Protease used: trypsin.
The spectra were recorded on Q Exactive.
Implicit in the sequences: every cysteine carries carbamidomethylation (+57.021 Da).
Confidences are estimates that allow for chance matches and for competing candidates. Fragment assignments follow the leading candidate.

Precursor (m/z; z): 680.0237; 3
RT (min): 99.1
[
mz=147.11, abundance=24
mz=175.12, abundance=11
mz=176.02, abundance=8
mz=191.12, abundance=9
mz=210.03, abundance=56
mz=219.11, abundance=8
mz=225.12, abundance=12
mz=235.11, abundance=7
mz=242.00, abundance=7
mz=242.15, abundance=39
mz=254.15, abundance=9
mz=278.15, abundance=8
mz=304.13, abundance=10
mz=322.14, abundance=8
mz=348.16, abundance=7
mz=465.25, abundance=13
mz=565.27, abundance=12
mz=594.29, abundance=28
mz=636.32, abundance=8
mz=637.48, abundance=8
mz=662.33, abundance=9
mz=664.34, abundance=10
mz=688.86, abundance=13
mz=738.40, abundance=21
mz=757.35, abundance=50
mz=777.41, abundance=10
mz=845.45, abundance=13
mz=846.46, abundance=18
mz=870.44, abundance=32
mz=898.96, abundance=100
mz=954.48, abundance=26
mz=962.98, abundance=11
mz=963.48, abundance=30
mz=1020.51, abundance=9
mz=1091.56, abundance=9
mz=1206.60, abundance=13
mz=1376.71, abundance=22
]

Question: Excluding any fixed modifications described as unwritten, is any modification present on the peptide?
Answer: No, none.

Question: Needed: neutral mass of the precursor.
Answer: A neutral mass of 2037.049 Da follows from (m/z − 1.00728) × 3.

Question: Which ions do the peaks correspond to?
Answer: 147.11: y1 +K, 278.15: y2 +M, 565.27: y5 +SAE, 664.34: y6 +V, 777.41: y7 +I, 963.48: y9 +AD, 1091.56: y10 +K, 1206.60: y11 +D, 1376.71: y13 +GI, 688.86: y13^2+, 738.40: y14^2+ +V, 898.96: y17^2+ +SSF, 962.98: y18^2+ +Q, 242.15: b2 +IQ, 954.48: y18-NH3^2+, 225.12: b2-NH3, 235.11: internal-SF, 304.13: internal-SSF-H2O, 322.14: internal-SSF

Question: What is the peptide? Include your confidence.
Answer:
* IQSSFVGIDKADIVSAEMK | confident, 99%

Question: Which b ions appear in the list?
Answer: b2.

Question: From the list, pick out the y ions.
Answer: y1, y2, y5, y6, y7, y9, y10, y11, y13, y14, y17 and y18.